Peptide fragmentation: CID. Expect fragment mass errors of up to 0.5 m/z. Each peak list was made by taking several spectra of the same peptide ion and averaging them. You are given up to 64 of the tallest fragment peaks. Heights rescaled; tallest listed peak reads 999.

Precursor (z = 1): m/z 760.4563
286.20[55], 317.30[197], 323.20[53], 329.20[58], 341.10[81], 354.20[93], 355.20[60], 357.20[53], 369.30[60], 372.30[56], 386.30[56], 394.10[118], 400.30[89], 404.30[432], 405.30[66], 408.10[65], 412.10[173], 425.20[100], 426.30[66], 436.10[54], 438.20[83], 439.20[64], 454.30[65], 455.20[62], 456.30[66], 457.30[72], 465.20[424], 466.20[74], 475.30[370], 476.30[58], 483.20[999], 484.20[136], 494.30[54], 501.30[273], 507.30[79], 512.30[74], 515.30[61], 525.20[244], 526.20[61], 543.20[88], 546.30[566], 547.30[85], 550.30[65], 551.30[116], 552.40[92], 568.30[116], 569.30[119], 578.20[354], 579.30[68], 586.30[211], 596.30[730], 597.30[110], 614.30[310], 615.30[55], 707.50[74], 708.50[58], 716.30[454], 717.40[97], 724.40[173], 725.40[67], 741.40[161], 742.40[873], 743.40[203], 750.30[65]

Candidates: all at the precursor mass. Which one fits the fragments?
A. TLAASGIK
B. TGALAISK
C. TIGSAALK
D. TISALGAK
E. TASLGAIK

A - TLAASGIK.

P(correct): 99%
Fragment matches: y(3) = 317.30 | y(4) = 404.30 | y(5) = 475.30 | y(6) = 546.30 | b(6) = 501.30 | b(7) = 614.30 | b(6)-H2O = 483.20 | b(7)-H2O = 596.30 | a(7) = 586.30 | p-H2O = 742.40 | y(4) isotope = 405.30 | y(5) isotope = 476.30 | b(6)-H2O isotope = 484.20 | y(6) isotope = 547.30 | b(7)-H2O isotope = 597.30 | b(7) isotope = 615.30